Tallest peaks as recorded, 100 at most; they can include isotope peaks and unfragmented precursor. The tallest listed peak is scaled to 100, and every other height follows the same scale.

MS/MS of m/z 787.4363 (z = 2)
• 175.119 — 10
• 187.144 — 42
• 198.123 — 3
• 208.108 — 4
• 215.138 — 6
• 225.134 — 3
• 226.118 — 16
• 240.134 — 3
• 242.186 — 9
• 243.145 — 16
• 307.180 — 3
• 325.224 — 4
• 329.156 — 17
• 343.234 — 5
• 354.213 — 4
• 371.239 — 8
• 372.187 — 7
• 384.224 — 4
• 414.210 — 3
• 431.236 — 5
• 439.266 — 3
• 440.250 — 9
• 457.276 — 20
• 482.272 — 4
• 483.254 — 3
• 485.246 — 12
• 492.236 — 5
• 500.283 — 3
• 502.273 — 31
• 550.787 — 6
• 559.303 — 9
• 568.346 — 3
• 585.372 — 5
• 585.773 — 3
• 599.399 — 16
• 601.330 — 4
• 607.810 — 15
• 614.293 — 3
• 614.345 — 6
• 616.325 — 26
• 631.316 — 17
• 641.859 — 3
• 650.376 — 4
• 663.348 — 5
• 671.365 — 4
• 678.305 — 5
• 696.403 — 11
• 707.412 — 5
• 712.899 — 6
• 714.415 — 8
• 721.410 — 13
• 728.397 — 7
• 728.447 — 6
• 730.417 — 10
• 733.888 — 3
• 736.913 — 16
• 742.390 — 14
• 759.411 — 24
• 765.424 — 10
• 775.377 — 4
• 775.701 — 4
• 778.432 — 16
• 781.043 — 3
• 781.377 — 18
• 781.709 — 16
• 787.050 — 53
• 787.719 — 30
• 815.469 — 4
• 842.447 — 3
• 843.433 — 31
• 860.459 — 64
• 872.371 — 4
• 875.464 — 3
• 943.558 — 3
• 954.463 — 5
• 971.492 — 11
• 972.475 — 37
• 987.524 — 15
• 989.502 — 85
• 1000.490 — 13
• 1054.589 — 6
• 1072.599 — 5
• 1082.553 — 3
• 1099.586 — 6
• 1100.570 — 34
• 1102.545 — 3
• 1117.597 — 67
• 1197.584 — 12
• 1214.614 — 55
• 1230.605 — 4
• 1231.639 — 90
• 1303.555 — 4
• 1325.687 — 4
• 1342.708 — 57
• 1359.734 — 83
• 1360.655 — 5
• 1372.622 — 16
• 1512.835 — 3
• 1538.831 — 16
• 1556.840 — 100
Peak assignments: 187.144 is a2 | 215.138 is b2 | 242.186 is internal LK | 243.145 is internal KN | 325.224 is b3-H2O | 343.234 is b3 | 371.239 is internal KNK | 372.187 is internal NKE | 414.210 is y4-NH3 | 431.236 is y4 | 439.266 is b4-H2O | 440.250 is b4-NH3 | 457.276 is b4 | 485.246 is y5-NH3 | 500.283 is internal KNKE | 502.273 is y5 | 550.787 is y10-NH3^2 | 559.303 is y10^2 | 568.346 is b5-NH3 | 585.372 is b5 | 607.810 is y11-NH3^2 | 614.293 is y6-NH3 | 616.325 is y11^2 | 631.316 is y6 | 641.859 is b11-NH3^2 | 650.376 is b11^2 | 671.365 is y12-H2O^2 | 696.403 is b6-H2O | 712.899 is b13-NH3^2 | 714.415 is b6 | 721.410 is b13^2 | 728.397 is y13-NH3^2 | 736.913 is y13^2 | 742.390 is y7-NH3 | 759.411 is y7 | 778.432 is parent-H2O^2 | 815.469 is b7 | 842.447 is y8-H2O | 843.433 is y8-NH3 | 860.459 is y8 | 943.558 is b8 | 971.492 is y9-H2O | 972.475 is y9-NH3 | 989.502 is y9 | 1054.589 is b9-H2O | 1072.599 is b9 | 1099.586 is y10-H2O | 1100.570 is y10-NH3 | 1117.597 is y10 | 1214.614 is y11-NH3 | 1231.639 is y11 | 1342.708 is y12-NH3 | 1359.734 is y12
Call: TLKNKETKEARAAN
Chance of being right: 0.99
Monoisotopic mass: 1572.8584 Da
Precursor mass error: -0.2 ppm
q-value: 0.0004
Source protein: Lupus La protein (ssb-1, O01806)
Organism: Caenorhabditis elegans
Observed mass: 1572.858 Da
Termini: one end was not made by the enzyme
Residues the ladder does not order: none

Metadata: Source organism: Caenorhabditis elegans. Protease used: chymotrypsin.